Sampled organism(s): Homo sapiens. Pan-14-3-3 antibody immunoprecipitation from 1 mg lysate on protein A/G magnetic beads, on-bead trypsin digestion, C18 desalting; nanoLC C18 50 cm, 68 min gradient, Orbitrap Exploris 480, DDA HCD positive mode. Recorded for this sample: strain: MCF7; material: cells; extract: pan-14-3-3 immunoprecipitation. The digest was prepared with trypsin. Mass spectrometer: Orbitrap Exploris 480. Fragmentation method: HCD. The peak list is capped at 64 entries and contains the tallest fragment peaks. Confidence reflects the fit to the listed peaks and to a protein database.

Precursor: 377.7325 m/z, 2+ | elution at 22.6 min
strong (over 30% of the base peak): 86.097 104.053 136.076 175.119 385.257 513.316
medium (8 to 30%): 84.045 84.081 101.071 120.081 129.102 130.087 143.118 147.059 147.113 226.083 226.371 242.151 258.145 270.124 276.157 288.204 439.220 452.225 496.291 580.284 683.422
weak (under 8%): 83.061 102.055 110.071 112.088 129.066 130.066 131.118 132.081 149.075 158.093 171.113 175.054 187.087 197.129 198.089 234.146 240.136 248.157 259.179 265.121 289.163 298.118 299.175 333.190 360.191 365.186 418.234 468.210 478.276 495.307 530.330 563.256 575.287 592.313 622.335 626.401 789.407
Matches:
#1 AGLQPLR (prob. 0.99)
Mods: none
Theoretical neutral mass: 753.4497 Da
Precursor error: +1.0 ppm
Explained intensity: 43%
Cleavages seen: 6 of 6
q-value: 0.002
Species: Homo sapiens
Peak annotations: {"y1": 175.119, "y2": 288.204, "y3": 385.257, "y4": 513.316, "y5": 626.401, "y6": 683.422, "b2": 129.066, "b3": 242.151, "y1-NH3": 158.093, "y4-H2O": 495.307, "y4-NH3": 496.291, "a2": 101.071, "internal GLQ": 299.175, "Q-NH3 immonium": 84.045, "L/I immonium": 86.097, "R-NH3 immonium": 112.088}